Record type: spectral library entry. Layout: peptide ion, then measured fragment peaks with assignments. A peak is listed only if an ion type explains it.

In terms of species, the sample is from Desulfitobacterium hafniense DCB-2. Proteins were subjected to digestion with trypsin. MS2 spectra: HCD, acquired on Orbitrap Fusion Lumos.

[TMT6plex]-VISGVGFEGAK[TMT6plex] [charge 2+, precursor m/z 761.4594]
230.171=1.000 "intact tag"
301.245=0.273 "a1+"
329.240=0.373 "b1+"
376.278=0.160 "y1+"
442.326=0.163 "b2+"
447.316=0.042 "y2+"
504.337=0.239 "y3+"
529.359=0.078 "b3+"
568.370=0.044 "b4-H2O+"
586.380=0.129 "b4+"
633.378=0.056 "y4+"
657.453=0.078 "a5+"
685.448=0.078 "b5+"
742.468=0.068 "b6+"
837.471=0.174 "y6+"
993.559=0.099 "y8+"
1018.579=0.052 "b8+"
1075.599=0.037 "b9+"
1080.593=0.152 "y9+"
1146.643=0.039 "b10+"
1193.677=0.112 "y10+"
Probability correct: 99%

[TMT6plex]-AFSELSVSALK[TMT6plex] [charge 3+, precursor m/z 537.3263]
102.055=0.116 "imm(E)"
120.081=0.218 "imm(F)"
230.171=0.703 "intact tag"
301.209=0.151 "b1+"
376.278=1.000 "y1+"
489.363=0.527 "y2+"
535.310=0.151 "b3+"
560.400=0.340 "y3+"
647.432=0.815 "y4+"
664.354=0.707 "b4+"
777.440=0.294 "b5+"
846.463=0.324 "b6-H2O+"
Probability correct: 99%

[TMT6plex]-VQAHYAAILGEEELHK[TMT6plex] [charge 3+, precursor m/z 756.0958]
110.072=0.330 "imm(H)"
136.076=0.218 "imm(Y)"
187.072=0.045 "internal-GE"
207.114=0.019 "internal-YA-CO"
230.171=0.316 "intact tag"
235.109=0.046 "internal-YA"
241.083=0.023 "internal-EE-H2O"
251.151=0.022 "internal-LH"
257.172=0.153 "y2++"
259.093=0.039 "internal-EE"
301.245=0.036 "a1+"
306.146=0.054 "internal-YAA"
313.714=0.027 "y3++"
316.115=0.035 "internal-GEE"
329.240=0.087 "b1+"
333.202=0.877 "b4++"
369.231=0.024 "y4-H2O++"
376.278=0.473 "y1+"
414.734=0.606 "b5++"
429.304=0.020 "a2+"
443.205=0.022 "internal-AHYA"
445.158=0.020 "internal-GEEE"
450.253=1.000 "b6++"
457.299=0.198 "b2+"
485.771=0.820 "b7++"
495.326=0.021 "y2-H2O+"
500.342=0.088 "a3+"
513.337=0.468 "y2+"
528.337=0.455 "b3+"
542.314=0.074 "b8++"
598.855=0.038 "b9++"
626.422=0.161 "y3+"
627.367=0.022 "b10++"
637.401=0.090 "a4+"
665.396=0.441 "b4+"
737.455=0.040 "y4-H2O+"
800.464=0.024 "a5+"
828.460=0.100 "b5+"
866.497=0.031 "y5-H2O+"
884.508=0.112 "y5+"
899.498=0.125 "b6+"
970.535=0.168 "b7+"
1013.552=0.049 "y6+"
1052.561=0.033 "y7-H2O+"
1055.623=0.027 "a8+"
1070.572=0.328 "y7+"
1083.619=0.064 "b8+"
1183.657=0.160 "y8+"
1296.741=0.037 "y9+"
1438.813=0.022 "y11+"
Probability correct: 99%